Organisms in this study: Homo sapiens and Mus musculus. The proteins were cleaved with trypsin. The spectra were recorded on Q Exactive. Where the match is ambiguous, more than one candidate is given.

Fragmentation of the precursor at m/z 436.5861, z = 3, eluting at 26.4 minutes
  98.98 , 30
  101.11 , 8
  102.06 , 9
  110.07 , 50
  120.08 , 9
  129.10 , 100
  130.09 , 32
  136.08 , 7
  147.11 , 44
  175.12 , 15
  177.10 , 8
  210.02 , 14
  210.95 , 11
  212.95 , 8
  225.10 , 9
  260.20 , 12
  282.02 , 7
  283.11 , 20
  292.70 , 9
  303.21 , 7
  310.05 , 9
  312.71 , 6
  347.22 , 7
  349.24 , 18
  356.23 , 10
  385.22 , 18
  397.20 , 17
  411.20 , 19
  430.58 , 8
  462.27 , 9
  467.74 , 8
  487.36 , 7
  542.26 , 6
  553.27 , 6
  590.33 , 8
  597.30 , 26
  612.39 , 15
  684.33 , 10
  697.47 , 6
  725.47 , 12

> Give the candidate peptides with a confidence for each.
LRDPDSHIVKK
Conf.: 99%
Runners-up: none in contention

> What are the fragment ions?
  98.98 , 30 [n/a]
  101.11 , 8 [imm. K]
  102.06 , 9 [n/a]
  110.07 , 50 [imm. H]
  120.08 , 9 [n/a]
  129.10 , 100 [y1-H2O]
  130.09 , 32 [y1-NH3]
  136.08 , 7 [n/a]
  147.11 , 44 [y1]
  175.12 , 15 [n/a]
  177.10 , 8 [n/a]
  210.02 , 14 [n/a]
  210.95 , 11 [n/a]
  212.95 , 8 [n/a]
  225.10 , 9 [internal SH]
  260.20 , 12 [n/a]
  282.02 , 7 [n/a]
  283.11 , 20 [n/a]
  292.70 , 9 [n/a]
  303.21 , 7 [n/a]
  310.05 , 9 [n/a]
  312.71 , 6 [y5++]
  347.22 , 7 [y6-H2O++]
  349.24 , 18 [n/a]
  356.23 , 10 [y6++]
  385.22 , 18 [b3]
  397.20 , 17 [n/a]
  411.20 , 19 [b7++]
  430.58 , 8 [precursor-H2O+++]
  462.27 , 9 [y8++]
  467.74 , 8 [b8++]
  487.36 , 7 [y4]
  542.26 , 6 [n/a]
  553.27 , 6 [n/a]
  590.33 , 8 [n/a]
  597.30 , 26 [b5]
  612.39 , 15 [n/a]
  684.33 , 10 [b6]
  697.47 , 6 [n/a]
  725.47 , 12 [n/a]

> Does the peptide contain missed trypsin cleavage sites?
The number of missed sites is 2: after R2 and K10.